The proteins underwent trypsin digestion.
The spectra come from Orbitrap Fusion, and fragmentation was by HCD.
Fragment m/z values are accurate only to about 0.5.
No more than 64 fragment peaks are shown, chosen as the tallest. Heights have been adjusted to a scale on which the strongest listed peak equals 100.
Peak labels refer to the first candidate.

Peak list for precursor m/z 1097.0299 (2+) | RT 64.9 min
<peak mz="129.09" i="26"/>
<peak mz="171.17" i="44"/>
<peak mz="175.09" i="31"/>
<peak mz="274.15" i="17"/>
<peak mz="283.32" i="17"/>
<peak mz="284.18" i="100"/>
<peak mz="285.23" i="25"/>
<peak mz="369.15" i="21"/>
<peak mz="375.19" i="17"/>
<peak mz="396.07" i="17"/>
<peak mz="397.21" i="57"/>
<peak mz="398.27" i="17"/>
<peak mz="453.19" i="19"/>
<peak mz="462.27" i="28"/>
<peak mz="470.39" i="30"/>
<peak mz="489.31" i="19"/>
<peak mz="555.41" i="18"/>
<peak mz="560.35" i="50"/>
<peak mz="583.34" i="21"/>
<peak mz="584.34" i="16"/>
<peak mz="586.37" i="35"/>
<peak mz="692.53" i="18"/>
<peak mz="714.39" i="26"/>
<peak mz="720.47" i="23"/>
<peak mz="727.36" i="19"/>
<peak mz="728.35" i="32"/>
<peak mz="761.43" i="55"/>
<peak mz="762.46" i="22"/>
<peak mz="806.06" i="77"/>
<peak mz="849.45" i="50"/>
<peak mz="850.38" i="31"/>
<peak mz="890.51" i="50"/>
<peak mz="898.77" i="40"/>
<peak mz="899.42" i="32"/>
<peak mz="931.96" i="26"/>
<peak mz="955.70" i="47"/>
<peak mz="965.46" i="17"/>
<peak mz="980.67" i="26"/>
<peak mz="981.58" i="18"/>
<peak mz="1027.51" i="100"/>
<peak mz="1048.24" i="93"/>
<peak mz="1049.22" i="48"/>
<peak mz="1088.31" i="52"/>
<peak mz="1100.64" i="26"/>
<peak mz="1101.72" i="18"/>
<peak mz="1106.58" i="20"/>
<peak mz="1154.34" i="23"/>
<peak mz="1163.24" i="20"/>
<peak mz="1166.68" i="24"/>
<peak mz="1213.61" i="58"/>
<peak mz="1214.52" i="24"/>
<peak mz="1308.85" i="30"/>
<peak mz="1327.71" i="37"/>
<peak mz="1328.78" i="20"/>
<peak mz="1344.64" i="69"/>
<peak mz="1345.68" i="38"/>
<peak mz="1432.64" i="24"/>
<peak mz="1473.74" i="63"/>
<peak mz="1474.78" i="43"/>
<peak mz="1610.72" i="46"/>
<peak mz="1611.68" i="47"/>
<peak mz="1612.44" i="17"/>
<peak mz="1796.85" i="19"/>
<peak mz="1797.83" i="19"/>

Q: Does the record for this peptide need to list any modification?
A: The answer is no.

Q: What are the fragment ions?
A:
y1	175.09
y4	462.27
y7	761.43
y8	890.51
y9	1027.51
y10	1213.61
y11	1344.64
y12	1473.74
y13	1610.72
y13^2+	806.06
y14	1796.85
y15^2+	955.70
b2	171.17
b3	284.18
b4	397.21
b5	583.34
b6	720.47
b7	849.45
b8	980.67
b9	1166.68
b11	1432.64
a5	555.41
a6	692.53
p-H2O^2+	1088.31
b4 13C	398.27
y7 13C	762.46
b7 13C	850.38
b8 13C	981.58
y10 13C	1214.52
y11 13C	1345.68
y12 13C	1474.78
y13 13C	1611.68
y14 13C	1797.83

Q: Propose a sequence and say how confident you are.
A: {"VAILWHEMWHEGLEEASR": 0.99}